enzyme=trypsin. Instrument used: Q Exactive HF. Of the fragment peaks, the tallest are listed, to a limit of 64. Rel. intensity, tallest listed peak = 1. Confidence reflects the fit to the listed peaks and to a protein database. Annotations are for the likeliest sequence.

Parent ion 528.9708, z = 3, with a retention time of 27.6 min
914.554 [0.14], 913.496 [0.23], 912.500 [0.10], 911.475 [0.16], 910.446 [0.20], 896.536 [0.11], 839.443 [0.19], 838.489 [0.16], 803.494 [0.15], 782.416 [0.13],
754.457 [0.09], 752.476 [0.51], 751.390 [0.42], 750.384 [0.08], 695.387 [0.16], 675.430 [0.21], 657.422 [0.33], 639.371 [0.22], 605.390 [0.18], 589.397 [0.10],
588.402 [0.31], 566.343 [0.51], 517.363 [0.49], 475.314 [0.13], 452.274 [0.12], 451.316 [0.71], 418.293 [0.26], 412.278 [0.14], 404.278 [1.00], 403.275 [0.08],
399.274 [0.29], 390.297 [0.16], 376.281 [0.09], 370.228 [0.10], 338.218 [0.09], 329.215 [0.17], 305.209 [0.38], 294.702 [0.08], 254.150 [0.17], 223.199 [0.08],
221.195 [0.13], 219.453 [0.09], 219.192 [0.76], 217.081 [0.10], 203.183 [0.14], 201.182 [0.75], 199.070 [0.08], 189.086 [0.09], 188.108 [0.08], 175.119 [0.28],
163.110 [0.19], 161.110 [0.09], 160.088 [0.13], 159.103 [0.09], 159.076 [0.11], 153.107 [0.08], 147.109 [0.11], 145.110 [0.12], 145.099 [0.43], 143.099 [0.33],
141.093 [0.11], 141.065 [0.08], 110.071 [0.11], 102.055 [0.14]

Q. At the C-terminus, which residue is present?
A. K, that is, lysine.

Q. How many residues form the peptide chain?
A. Number of residues: 10.

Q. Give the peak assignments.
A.
451.316  y1
566.343  y2
695.387  y3
782.416  y4
839.443  y5
404.278  b1
517.363  b2
588.402  b3
675.430  b4
803.494  b6
657.422  b4-H2O
376.281  a1
102.055  immonium E
305.209  cleaved tag

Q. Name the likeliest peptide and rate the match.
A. [iTRAQ8plex]-VIASAGSEDK[iTRAQ8plex]
Chance of being right: 99%

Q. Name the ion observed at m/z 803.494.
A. For m/z 803.494, the assignment is b6: the first 6 residues (VIASAG), charge 1+.

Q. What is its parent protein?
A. 15-oxoprostaglandin 13-reductase (C7M84_010563, A0A3R7QLD0), residues 125 to 134.

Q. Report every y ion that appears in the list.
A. y1, y2, y3, y4 and y5.

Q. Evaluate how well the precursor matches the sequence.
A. m/z calculated: 528.9733. Resulting error: -4.7 ppm.